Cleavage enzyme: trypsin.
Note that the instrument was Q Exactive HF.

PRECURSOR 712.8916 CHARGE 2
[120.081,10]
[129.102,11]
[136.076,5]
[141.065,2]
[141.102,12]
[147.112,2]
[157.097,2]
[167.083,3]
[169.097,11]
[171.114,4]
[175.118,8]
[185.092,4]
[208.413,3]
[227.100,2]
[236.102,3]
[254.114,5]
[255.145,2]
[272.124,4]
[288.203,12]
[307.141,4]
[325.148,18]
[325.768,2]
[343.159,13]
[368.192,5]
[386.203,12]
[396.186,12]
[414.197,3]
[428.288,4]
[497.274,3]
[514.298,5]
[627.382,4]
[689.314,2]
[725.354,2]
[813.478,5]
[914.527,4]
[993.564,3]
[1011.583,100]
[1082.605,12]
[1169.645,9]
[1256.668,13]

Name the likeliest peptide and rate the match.
- APSSAPTVSLPELR, confident

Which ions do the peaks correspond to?
141.102 [a2+], 157.097 [int. PS-CO], 167.083 [int. PS-H2O], 169.097 [b2+], 175.118 [y1+], 185.092 [int. PS], 227.100 [int. PE], 254.114 [int. PSS-H2O], 272.124 [int. PSS], 288.203 [y2+], 325.148 [b4-H2O+], 343.159 [b4+], 386.203 [a5+], 396.186 [b5-H2O+], 414.197 [b5+], 497.274 [y4-NH3+], 514.298 [y4+], 627.382 [y5+], 813.478 [y7+], 914.527 [y8+], 993.564 [y9-H2O+], 1011.583 [y9+], 1082.605 [y10+], 1169.645 [y11+], 1256.668 [y12+]

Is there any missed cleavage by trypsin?
It has none.